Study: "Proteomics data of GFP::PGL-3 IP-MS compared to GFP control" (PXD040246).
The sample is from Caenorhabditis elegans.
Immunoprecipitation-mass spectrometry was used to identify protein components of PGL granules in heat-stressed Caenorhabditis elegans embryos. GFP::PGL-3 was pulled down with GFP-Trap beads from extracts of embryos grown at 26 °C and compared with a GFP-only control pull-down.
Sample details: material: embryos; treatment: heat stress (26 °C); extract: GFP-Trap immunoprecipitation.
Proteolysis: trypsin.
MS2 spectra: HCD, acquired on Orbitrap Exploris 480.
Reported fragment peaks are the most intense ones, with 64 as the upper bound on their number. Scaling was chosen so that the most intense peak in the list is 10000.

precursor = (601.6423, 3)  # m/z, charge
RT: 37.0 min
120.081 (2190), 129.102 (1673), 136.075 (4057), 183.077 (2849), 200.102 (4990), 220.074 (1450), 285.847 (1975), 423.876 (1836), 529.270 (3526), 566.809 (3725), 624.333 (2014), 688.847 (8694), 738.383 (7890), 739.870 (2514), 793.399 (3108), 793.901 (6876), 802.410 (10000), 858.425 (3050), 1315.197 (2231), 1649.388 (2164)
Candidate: AQQVEDFDRLQNIAR
Confidence in the match: 90%
Chemical formula: C76H123N25O26
Cleavages seen: 5 of 14
Source protein: Xpo1 domain-containing protein (tsr-1, A0A3P6NNQ0)
Position in protein: 143-157
Taxon: Caenorhabditis elegans
Order not shown by the fragments: A1-Q2, F7-R15
Fragment assignments: 120.081 imm F, 183.077 b2-NH3, 200.102 b2, 566.809 y9^2, 624.333 y10^2, 688.847 y11^2, 738.383 y12^2, 793.399 y13-H2O^2, 793.901 y13-NH3^2, 802.410 y13^2